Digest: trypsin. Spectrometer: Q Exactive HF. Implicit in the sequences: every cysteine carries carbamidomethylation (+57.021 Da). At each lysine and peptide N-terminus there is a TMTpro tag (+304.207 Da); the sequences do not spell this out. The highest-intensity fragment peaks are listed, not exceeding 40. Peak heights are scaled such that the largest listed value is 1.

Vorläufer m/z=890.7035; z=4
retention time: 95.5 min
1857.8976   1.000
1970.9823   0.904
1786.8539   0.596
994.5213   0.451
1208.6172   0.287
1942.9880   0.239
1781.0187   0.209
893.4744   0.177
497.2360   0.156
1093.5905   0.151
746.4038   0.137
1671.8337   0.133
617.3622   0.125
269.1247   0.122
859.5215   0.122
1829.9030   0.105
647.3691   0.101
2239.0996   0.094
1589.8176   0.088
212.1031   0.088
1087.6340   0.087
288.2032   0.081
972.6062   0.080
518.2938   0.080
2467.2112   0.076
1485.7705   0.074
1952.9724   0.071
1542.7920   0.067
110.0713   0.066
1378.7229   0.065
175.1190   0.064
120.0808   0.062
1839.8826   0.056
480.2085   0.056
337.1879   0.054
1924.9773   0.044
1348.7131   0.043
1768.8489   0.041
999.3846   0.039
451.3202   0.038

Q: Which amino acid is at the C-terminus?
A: Arginine [R].

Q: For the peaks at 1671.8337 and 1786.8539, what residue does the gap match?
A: gap=115.0202; residue=aspartate (D); residue mass=115.0269

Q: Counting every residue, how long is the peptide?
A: 29 residues in total.

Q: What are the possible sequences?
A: QVDVLIDTCHGEDALPNGLDVTFEVTELR 0.99

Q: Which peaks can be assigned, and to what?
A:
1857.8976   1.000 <b14>
1970.9823   0.904 <b15>
1786.8539   0.596 <b13>
994.5213   0.451 <y8>
1208.6172   0.287 <y10>
1942.9880   0.239 <a15>
1781.0187   0.209 <?>
893.4744   0.177 <y7>
497.2360   0.156 <int PNGLD>
1093.5905   0.151 <y9>
746.4038   0.137 <y6>
1671.8337   0.133 <b12>
617.3622   0.125 <y5>
269.1247   0.122 <int PNG>
859.5215   0.122 <b5>
1829.9030   0.105 <a14>
647.3691   0.101 <b3>
2239.0996   0.094 <b18>
1589.8176   0.088 <y14>
212.1031   0.088 <int PN>
1087.6340   0.087 <b7>
288.2032   0.081 <y2>
972.6062   0.080 <b6>
518.2938   0.080 <y4>
2467.2112   0.076 <b20>
1485.7705   0.074 <b10>
1952.9724   0.071 <b15-18>
1542.7920   0.067 <b11>
110.0713   0.066 <Imm-H>
1378.7229   0.065 <y12>
175.1190   0.064 <y1>
120.0808   0.062 <Imm-F>
1839.8826   0.056 <b14-18>
480.2085   0.056 <?>
337.1879   0.054 <?>
1924.9773   0.044 <?>
1348.7131   0.043 <b9>
1768.8489   0.041 <b13-18>
999.3846   0.039 <?>
451.3202   0.038 <?>

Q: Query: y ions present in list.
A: y1, y2, y4, y5, y6, y7, y8, y9, y10, y12 and y14.

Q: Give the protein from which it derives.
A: Sorting and assembly machinery component 50 homolog (Samm50, Q6AXV4), residues 98 to 126.

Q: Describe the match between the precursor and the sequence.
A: The calculated m/z comes out at 890.7032, for an error of +0.3 ppm.

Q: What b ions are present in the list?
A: b3, b5, b6, b7, b9, b10, b11, b12, b13, b14, b15, b18 and b20.